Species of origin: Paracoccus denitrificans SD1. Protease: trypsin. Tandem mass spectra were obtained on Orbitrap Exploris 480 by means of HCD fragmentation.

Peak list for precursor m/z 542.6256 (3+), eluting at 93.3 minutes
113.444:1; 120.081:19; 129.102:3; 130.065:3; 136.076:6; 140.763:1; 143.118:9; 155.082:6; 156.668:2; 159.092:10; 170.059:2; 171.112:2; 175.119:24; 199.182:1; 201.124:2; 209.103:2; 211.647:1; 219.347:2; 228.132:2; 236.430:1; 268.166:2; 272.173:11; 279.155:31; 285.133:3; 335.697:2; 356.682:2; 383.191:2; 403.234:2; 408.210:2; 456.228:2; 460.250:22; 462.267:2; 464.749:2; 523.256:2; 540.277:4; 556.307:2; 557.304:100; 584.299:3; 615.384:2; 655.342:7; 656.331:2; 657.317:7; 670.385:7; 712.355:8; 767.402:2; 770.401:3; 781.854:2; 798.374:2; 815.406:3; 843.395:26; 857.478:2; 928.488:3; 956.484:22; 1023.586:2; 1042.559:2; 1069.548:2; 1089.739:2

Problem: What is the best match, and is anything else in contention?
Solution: WIFHAGMILPGLDR (secure, 99%)

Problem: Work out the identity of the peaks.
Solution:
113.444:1 n/a; 120.081:19 imm(F); 129.102:3 n/a; 130.065:3 n/a; 136.076:6 n/a; 140.763:1 n/a; 143.118:9 internal GL-CO; 155.082:6 internal PG; 156.668:2 n/a; 159.092:10 imm(W); 170.059:2 n/a; 171.112:2 internal GL; 175.119:24 y1; 199.182:1 n/a; 201.124:2 n/a; 209.103:2 internal HA; 211.647:1 n/a; 219.347:2 n/a; 228.132:2 n/a; 236.430:1 n/a; 268.166:2 internal LPG; 272.173:11 a2; 279.155:31 y5 2+; 285.133:3 internal FH; 335.697:2 y6 2+; 356.682:2 b6 2+; 383.191:2 internal PGLD; 403.234:2 y3; 408.210:2 n/a; 456.228:2 n/a; 460.250:22 y4; 462.267:2 n/a; 464.749:2 n/a; 523.256:2 n/a; 540.277:4 y5-NH3; 556.307:2 a4; 557.304:100 y5; 584.299:3 b4; 615.384:2 n/a; 655.342:7 b5; 656.331:2 n/a; 657.317:7 n/a; 670.385:7 y6; 712.355:8 b6; 767.402:2 n/a; 770.401:3 n/a; 781.854:2 n/a; 798.374:2 n/a; 815.406:3 a7; 843.395:26 b7; 857.478:2 n/a; 928.488:3 a8; 956.484:22 b8; 1023.586:2 n/a; 1042.559:2 y10; 1069.548:2 b9; 1089.739:2 n/a